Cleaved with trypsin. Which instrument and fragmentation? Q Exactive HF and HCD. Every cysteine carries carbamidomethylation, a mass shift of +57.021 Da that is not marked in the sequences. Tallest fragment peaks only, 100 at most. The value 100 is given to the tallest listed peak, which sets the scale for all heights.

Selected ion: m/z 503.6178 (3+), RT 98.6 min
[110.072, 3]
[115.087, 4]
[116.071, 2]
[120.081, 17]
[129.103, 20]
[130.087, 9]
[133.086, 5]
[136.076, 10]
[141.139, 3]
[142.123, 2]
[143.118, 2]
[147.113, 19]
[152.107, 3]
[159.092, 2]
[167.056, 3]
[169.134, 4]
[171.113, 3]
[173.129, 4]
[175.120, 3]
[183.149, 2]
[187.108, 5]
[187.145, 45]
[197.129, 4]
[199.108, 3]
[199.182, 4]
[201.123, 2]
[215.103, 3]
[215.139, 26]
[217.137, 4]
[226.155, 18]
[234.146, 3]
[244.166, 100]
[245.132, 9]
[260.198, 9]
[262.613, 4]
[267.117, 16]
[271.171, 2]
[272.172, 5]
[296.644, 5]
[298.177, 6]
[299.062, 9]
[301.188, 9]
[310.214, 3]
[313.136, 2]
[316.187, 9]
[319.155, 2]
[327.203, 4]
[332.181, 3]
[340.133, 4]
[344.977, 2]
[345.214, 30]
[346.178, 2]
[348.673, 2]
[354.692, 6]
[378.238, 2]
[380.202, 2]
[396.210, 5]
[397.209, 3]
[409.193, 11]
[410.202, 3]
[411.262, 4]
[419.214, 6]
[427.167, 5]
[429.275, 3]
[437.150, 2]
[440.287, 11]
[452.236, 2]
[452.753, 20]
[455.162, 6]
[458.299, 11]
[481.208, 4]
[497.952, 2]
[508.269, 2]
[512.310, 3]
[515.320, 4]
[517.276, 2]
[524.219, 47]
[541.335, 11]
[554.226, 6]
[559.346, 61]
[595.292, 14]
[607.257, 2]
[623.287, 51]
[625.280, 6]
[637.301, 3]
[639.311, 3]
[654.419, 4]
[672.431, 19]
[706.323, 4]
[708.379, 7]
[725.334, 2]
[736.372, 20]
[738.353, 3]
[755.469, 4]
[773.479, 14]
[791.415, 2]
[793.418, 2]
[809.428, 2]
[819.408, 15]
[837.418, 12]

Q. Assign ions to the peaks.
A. 147.113 = y1+, 260.198 = y2+, 458.299 = y4+, 559.346 = y5+, 672.431 = y6+, 773.479 = y7+, 524.219 = b4+, 623.287 = b5+, 736.372 = b6+, 837.418 = b7+, 129.103 = y1-H2O+, 130.087 = y1-NH3+, 440.287 = y4-H2O+, 541.335 = y5-H2O+, 271.171 = y5-H2O++, 654.419 = y6-H2O+, 755.469 = y7-H2O+, 378.238 = y7-H2O++, 819.408 = b7-H2O+, 595.292 = a5+, 708.379 = a6+, 809.428 = a7+, 298.177 = int TIT-H2O, 316.187 = int TIT, 429.275 = int LTIT, 136.076 = Imm-Y

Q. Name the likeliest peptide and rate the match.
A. NM(+15.99)VYVLTITTPLK (almost certain, 99%)

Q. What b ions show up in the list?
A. b4, b5, b6 and b7.

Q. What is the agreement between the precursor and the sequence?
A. Theoretical m/z 503.6179; mass error -0.3 ppm.